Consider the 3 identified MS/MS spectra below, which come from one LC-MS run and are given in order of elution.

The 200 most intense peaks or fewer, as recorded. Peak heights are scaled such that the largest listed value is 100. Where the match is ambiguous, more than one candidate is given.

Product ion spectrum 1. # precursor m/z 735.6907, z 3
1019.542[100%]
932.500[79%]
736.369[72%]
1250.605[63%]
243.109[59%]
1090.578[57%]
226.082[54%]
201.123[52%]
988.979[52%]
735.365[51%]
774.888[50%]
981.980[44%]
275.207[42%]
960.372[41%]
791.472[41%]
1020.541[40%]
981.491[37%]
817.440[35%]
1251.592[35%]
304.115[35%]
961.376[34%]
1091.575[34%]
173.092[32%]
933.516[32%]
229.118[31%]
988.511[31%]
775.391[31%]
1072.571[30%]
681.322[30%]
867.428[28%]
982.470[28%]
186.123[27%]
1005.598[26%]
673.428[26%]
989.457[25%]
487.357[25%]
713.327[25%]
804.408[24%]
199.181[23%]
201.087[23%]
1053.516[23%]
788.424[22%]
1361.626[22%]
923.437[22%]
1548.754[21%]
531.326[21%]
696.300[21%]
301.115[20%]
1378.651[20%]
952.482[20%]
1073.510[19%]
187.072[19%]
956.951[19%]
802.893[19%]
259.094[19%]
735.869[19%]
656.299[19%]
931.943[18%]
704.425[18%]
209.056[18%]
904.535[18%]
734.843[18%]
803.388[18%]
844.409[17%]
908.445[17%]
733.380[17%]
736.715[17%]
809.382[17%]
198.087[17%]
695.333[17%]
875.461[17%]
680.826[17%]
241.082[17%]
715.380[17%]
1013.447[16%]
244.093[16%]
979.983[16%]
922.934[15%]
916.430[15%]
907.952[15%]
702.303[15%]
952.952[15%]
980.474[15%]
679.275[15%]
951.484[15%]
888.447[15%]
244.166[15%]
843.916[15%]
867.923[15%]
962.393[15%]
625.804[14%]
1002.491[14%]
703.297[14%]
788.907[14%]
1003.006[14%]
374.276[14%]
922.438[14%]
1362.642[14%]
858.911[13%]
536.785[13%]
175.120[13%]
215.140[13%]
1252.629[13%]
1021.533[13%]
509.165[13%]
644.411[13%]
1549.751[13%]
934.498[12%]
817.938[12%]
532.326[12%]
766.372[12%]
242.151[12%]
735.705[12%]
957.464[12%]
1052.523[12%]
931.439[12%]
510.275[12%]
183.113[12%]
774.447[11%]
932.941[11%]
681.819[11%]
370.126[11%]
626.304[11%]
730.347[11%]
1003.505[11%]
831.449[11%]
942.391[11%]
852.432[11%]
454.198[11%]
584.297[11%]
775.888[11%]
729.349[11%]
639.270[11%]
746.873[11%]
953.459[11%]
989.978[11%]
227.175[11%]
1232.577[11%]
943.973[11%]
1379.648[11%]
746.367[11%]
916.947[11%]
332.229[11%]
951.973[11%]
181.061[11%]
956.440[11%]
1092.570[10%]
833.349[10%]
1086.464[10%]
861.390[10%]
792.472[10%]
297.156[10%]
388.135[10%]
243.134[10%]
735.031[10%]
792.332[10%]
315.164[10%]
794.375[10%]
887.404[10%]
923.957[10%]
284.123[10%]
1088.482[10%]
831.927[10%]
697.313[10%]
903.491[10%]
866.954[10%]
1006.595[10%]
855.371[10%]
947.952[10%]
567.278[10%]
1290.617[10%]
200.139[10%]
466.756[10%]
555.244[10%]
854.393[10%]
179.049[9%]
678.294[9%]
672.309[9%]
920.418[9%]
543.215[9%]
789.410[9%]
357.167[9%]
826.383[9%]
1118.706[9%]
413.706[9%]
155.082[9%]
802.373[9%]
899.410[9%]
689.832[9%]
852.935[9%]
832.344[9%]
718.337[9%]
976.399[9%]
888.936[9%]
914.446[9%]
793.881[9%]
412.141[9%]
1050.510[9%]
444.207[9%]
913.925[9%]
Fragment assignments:
226.082 b2-NH3
243.109 b2
275.207 y2
301.115 int GEN
374.276 y3
412.141 b4-NH3
466.756 y9++
487.357 y4
510.275 y10++
536.785 y11-H2O++
543.215 b5
625.804 y12++
626.304 y12++ iso1
639.270 b6-NH3
656.299 b6
673.428 y6
680.826 y13-H2O++
681.322 y13-NH3++
681.819 y13-NH3++ iso1
689.832 y13++
696.300 b7-NH3
713.327 b7
729.349 precursor-H2O+++
746.367 y14++
746.873 y14++ iso1
766.372 y15-NH3++
774.888 y15++
775.391 y15++ iso1
775.888 y15++ iso2
809.382 b8-NH3
888.447 y17++
932.500 y9
943.973 y18-H2O++
981.491 y19++
1002.491 y10-NH3
1019.542 y10
1020.541 y10 iso1
1072.571 y11-H2O
1090.578 y11
1091.575 y11 iso1
1092.570 y11 iso2
1232.577 y12-H2O
1250.605 y12
1361.626 y13-NH3
1378.651 y13
1379.648 y13 iso1
1548.754 y15
1549.751 y15 iso1
Best hit: NQGENLGLQC[+57.0215]ASGSDADLVKK selected as M+1 [very high, 99%]
Calculated monoisotopic mass: 2203.0539 Da
Bonds covered: 14 of 20
Precursor neutral mass: 2204.050 Da (M+1 peak)
Residues whose order the peaks leave open: N1-Q2, G3-E4, G13-D15, A16-D17

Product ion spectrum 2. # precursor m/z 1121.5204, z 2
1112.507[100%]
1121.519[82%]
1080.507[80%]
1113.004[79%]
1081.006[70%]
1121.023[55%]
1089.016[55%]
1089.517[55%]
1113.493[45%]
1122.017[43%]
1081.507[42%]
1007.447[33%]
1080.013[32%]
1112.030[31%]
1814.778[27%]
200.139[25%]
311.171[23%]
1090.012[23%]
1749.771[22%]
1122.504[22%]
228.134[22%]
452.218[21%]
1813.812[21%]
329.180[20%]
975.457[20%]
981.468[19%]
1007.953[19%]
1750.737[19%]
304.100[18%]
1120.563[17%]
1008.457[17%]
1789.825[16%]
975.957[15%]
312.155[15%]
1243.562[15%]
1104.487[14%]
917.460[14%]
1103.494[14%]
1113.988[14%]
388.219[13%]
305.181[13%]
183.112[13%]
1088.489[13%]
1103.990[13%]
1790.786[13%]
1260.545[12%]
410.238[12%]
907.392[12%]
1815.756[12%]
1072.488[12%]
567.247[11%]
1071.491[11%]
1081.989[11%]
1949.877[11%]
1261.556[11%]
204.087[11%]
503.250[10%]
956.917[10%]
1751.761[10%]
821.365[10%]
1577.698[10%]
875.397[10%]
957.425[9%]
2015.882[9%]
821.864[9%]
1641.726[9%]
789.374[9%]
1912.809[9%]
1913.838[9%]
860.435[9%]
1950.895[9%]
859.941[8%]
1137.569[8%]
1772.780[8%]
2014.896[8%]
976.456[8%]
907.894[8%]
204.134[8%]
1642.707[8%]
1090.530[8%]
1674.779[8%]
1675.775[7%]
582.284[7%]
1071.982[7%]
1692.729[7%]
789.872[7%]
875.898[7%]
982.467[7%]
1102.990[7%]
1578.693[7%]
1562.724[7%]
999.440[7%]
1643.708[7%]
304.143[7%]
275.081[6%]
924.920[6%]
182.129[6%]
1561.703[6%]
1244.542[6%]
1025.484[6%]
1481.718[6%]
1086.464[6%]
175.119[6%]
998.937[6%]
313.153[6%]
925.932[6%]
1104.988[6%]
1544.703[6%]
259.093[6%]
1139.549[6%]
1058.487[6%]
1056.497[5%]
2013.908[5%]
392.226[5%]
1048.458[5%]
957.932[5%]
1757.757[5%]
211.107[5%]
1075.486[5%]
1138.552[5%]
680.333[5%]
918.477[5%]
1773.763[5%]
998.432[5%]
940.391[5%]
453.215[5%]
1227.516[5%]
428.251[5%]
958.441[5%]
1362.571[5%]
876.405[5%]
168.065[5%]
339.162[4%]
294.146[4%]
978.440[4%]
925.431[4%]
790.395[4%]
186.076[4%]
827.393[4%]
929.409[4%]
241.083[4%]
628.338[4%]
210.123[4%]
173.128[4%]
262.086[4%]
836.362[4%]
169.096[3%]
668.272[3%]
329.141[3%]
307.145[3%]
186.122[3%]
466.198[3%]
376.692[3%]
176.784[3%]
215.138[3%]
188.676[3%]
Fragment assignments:
186.122 y2-H2O
200.139 a2
204.134 y2
210.123 b2-H2O
211.107 b2-NH3
228.134 b2
275.081 int C[+57.0215]N
305.181 y3
311.171 b3-H2O
312.155 b3-NH3
329.180 b3
388.219 y4-CH4SO
410.238 b4-H2O
428.251 b4
452.218 y4
567.247 y5
582.284 b6-H2O
680.333 y6
789.374 y14-CH4SO++
789.872 y14-CH4SO++ iso1
821.365 y14++
821.864 y14++ iso1
827.393 y7
875.397 y16-CH4SO++
875.898 y16-CH4SO++ iso1
876.405 y16-CH4SO++ iso2
907.392 y16++
907.894 y16++ iso1
956.917 y17++
957.425 y17++ iso1
957.932 y17++ iso2
958.441 y17++ iso3
975.457 y18-CH4SO++
975.957 y18-CH4SO++ iso1
976.456 y18-CH4SO++ iso2
981.468 y9
982.467 y9 iso1
998.432 y18-H2O++
998.937 y18-H2O++ iso1
999.440 y18-H2O++ iso2
1007.447 y18++
1007.953 y18++ iso1
1008.457 y18++ iso2
1048.458 y19-NH3++
1086.464 b10-H2O
1089.016 precursor-CH4SO++
1089.517 precursor-CH4SO++ iso1
1090.012 precursor-CH4SO++ iso2
1112.030 precursor-H2O++
1112.507 precursor-NH3++
1113.004 precursor-NH3++ iso1
1121.023 precursor++
1121.519 precursor++ iso1
1122.017 precursor++ iso2
1137.569 y10
1243.562 b11-NH3
1260.545 b11
1261.556 b11 iso1
1481.718 y13
1544.703 b14-NH3
1561.703 b14
1641.726 y14
1674.779 b15
1675.775 b15 iso1
1749.771 y16-CH4SO
1772.780 b16-NH3
1789.825 b16
1813.812 y16
2013.908 y18
2014.896 y18 iso1
2015.882 y18 iso2
Best hit: QVTVGDC[+57.0215]NTERPGFLDM[+15.9949]TGK selected as M+1 [very high, 98%]
Calculated monoisotopic mass: 2240.0202 Da
Bonds covered: 13 of 19
Precursor neutral mass: 2241.026 Da (M+1 peak)
Residues whose order the peaks leave open: Q1-V2, G5-D6, N8-E10, P12-G13, G19-K20

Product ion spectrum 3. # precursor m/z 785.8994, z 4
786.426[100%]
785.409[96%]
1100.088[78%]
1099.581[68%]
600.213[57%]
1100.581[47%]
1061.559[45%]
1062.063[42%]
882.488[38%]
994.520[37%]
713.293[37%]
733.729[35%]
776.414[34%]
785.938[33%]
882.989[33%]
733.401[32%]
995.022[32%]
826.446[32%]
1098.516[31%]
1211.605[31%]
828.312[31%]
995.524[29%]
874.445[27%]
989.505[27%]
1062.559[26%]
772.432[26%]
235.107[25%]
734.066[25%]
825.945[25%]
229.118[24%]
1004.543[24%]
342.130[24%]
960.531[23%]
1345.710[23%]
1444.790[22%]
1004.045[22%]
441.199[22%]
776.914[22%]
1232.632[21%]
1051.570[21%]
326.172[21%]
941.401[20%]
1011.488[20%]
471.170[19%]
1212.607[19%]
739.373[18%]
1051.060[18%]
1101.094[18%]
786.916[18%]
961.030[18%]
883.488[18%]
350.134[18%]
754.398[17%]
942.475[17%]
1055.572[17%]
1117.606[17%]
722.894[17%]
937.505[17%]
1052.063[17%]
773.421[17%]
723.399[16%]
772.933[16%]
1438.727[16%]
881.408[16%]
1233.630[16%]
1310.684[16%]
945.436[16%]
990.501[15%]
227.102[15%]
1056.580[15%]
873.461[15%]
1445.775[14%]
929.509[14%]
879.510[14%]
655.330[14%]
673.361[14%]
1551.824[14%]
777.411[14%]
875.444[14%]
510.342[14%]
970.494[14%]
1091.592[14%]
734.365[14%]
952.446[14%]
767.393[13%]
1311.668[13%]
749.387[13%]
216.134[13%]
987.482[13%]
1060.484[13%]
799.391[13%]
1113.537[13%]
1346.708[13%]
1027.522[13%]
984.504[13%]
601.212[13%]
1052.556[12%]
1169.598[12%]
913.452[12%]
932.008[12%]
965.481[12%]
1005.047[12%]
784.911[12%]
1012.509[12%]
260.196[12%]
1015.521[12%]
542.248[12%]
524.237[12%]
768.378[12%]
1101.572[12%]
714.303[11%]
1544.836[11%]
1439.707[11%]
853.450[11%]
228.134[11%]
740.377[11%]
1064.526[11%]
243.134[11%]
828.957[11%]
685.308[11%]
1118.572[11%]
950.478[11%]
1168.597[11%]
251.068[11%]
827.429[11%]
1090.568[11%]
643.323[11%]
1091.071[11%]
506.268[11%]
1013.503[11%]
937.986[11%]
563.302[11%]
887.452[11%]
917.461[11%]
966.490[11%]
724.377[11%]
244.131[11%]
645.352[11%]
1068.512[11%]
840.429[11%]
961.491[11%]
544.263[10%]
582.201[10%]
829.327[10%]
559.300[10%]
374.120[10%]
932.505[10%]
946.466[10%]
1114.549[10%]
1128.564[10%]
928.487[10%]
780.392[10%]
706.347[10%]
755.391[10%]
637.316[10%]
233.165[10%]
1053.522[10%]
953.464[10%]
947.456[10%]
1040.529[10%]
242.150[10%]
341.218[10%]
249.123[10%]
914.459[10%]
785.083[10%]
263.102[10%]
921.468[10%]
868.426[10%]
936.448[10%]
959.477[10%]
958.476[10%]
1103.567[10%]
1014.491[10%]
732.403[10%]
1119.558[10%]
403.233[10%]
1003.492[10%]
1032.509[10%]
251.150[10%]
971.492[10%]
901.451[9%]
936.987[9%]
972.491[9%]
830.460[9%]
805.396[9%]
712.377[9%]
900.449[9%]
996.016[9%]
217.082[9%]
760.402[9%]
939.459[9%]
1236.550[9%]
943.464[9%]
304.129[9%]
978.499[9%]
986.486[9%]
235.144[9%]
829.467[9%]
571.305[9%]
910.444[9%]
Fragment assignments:
229.118 b2
260.196 y2
326.172 b3
342.130 int PED
374.120 int EDE
441.199 int PLDD
471.170 int EPED
510.342 y4
542.248 int PLDDT
559.300 y9++
600.213 int PEDEE
601.212 int PEDEE iso1
655.330 int PLDDTL
673.361 y11++
722.894 y12++
723.399 y12++ iso1
733.401 y19+++
733.729 y19+++ iso1
734.066 y19+++ iso2
772.432 y13++
772.933 y13++ iso1
826.446 y7
828.312 b7
828.957 y14++
879.510 y15++
928.487 y16-NH3++
941.401 b8
989.505 y8
990.501 y8 iso1
994.520 y17++
995.022 y17++ iso1
995.524 y17++ iso2
1051.060 y18++
1051.570 y18++ iso1
1052.063 y18++ iso2
1052.556 y18++ iso3
1090.568 y19-H2O++
1091.071 y19-H2O++ iso1
1099.581 y19++
1100.088 y19++ iso1
1100.581 y19++ iso2
1117.606 y9
1232.632 y10
1233.630 y10 iso1
1345.710 y11
1346.708 y11 iso1
1444.790 y12
Best hit: VEPEDEEIPLDDTLVVLDKYNSDLHLK selected as M+2 [very high, 99%]
Calculated monoisotopic mass: 3137.5656 Da
Bonds covered: 17 of 26
Precursor neutral mass: 3139.568 Da (M+2 peak)
Residues whose order the peaks leave open: V1-E2, E4-E7, N21-D23, L24-H25, L26-K27

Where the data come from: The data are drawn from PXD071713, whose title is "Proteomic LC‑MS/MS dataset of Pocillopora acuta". The sample analysed here came from Pocillopora acuta. Sample details: material: whole larvae (pool of 10); time: stage 4 settler. Digest: trypsin. MS instrument: Q Exactive HF | fragmentation: HCD.